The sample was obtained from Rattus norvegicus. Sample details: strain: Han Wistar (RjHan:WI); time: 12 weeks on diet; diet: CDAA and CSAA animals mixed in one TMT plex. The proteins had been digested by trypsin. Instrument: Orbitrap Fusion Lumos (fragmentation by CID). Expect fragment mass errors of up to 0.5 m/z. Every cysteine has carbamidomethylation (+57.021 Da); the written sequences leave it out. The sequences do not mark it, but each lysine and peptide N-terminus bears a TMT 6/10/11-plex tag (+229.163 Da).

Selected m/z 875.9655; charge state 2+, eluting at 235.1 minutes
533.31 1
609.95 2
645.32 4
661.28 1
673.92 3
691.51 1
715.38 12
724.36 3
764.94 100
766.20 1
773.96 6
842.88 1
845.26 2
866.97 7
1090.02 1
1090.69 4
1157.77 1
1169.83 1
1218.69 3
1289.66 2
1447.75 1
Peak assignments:
533.31	y5
661.28	y6
1090.69	b8
1218.69	b9
1289.66	b10
1447.75	b12
866.97	precursor-18(2+)
Candidates, best first:
1) ANYLSQALQAGTVW [confident, 99%]
PTMs: only the fixed ones | Chemical formula: C77[13C]4H124N19[15N]O23 | Bond coverage: 4 of 13 | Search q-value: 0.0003 | Species: Rattus norvegicus | Peptide ends: one end was not made by the enzyme | Stretches of unproven order: A1-L8, G11-T12, V13-W14